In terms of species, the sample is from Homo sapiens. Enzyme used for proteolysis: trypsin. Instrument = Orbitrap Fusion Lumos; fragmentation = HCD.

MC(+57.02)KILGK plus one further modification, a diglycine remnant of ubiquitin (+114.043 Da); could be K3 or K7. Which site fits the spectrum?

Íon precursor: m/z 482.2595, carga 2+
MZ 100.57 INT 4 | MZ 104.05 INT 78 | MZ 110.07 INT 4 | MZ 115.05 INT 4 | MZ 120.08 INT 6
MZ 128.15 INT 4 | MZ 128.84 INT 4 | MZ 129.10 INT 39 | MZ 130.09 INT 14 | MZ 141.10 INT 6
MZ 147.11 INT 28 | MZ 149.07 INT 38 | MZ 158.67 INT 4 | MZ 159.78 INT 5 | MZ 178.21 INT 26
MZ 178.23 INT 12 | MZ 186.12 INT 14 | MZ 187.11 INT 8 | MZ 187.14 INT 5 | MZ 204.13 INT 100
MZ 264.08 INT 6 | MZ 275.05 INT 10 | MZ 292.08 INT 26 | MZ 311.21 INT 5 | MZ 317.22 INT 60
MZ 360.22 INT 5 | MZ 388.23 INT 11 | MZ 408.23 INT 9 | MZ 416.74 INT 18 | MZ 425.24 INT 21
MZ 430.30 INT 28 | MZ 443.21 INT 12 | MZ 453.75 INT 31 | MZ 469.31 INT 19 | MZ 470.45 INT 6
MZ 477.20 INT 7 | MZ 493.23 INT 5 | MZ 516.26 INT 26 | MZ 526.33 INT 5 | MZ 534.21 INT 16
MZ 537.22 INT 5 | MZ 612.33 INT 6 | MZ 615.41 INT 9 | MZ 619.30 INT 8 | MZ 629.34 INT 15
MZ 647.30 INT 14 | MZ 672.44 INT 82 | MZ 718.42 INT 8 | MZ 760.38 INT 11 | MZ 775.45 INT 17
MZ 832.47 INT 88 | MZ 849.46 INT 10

With the modification at K3, the peptide reads MC(+57.02)K(+114.04)ILGK. Placement on K3 fits y1 at 147.11, y2 at 204.13 and y3 at 317.22; placement on K7 does not.

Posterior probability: 99%
Identified fragments: 147.11 y1 +K | 204.13 y2 +G | 317.22 y3 +L | 430.30 y4 +I | 672.44 y5 +K(+114.04) | 832.47 y6 +C(+57.02) | 416.74 y6^2 | 292.08 b2 +MC(+57.02) | 534.21 b3 +K(+114.04) | 647.30 b4 +I | 760.38 b5 +L | 129.10 y1-H2O | 130.09 y1-NH3 | 186.12 y2-H2O | 187.11 y2-NH3 | 408.23 y6-NH3^2 | 264.08 a2 | 619.30 a4 | 469.31 K(+114.04)IL internal | 516.26 C(+57.02)K(+114.04)I internal | 629.34 C(+57.02)K(+114.04)IL internal | 104.05 imm(M)